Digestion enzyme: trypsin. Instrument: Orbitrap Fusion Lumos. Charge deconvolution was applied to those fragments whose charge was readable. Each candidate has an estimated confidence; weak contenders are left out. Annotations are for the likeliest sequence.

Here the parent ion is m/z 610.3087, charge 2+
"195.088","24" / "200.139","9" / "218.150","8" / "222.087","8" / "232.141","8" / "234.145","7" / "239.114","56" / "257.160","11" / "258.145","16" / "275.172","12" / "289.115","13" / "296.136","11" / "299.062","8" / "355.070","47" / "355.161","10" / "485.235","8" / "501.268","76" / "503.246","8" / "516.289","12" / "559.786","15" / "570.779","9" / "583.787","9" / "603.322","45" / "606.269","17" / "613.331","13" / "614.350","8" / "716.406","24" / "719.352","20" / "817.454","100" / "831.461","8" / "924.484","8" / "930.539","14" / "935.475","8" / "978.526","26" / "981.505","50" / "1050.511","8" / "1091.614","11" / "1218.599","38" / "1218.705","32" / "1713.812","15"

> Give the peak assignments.
275.172 y2; 501.268 y4; 614.350 y5; 924.484 y7; 981.505 y8; 559.786 y9++; 239.114 b2; 296.136 b3; 606.269 b5; 719.352 b6; 257.160 y2-H2O; 258.145 y2-NH3; 355.161 internal PEQ

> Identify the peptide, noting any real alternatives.
THGFYIPEQK
Match confidence: 0.99

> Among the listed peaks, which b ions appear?
b2, b3, b5 and b6.